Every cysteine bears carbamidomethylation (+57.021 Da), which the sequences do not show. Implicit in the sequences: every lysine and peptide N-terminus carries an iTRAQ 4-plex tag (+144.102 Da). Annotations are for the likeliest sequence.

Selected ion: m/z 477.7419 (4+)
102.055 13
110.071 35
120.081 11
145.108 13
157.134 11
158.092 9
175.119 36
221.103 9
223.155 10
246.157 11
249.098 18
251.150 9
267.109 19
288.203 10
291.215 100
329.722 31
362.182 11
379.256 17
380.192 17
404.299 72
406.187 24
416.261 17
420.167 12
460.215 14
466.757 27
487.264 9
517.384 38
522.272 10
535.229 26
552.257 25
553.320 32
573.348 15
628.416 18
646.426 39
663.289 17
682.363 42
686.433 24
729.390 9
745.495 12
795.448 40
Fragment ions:
175.119	y1 +R
288.203	y2 +L
416.261	y3 +Q
553.320	y4 +H
682.363	y5 +E
795.448	y6 +L
466.757	y7(2+) +H
246.157	b1 +T
406.187	b2 +C
535.229	b3 +E
663.289	b4 +Q
158.092	y1-NH3
522.272	y8-H2O(2+)
362.182	internal LEH-H2O
380.192	internal LEH
102.055	imm(E)
110.071	imm(H)
145.108	whole tag
Peptide call: TCEQALEHLEHQLR, probability 99%
Calculated mass: 1906.9441 Da
Mass error: -2.9 ppm
Bond coverage: 11 of 13
Species: Mus musculus
Measured neutral mass: 1906.938 Da
Residues the ladder does not order: A5-E7

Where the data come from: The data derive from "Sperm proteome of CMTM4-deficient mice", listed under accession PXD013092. The sample comes from Mus musculus. Experimental condition: material: sperm; itraq mix: Cmtm4 knockout and wild type. Proteins were cut into peptides with trypsin. Instrument = Q Exactive.